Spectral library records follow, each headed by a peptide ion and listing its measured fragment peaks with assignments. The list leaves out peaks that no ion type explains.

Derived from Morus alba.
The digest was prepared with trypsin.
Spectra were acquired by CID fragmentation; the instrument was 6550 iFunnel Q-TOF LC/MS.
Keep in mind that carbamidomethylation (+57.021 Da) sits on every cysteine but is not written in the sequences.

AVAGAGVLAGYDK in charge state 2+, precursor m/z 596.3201
72.080	26	immonium V
143.117	100	a2
147.111	6	y1
171.112	63	b2
200.102	8	internal AGA
242.148	12	b3
244.128	9	y2-H2O
257.122	5	internal AGAG
271.175	6	a4
299.168	5	b4
411.726	9	y8++
482.229	16	y4
526.302	11	b7
553.269	8	y5
587.814	5	parent-NH3++
639.371	7	b8
666.347	19	y6
765.411	7	y7
822.432	24	y8
893.468	9	y9
894.472	10	y9 iso1
950.493	19	y10
1021.531	30	y11
Estimated probability: 99%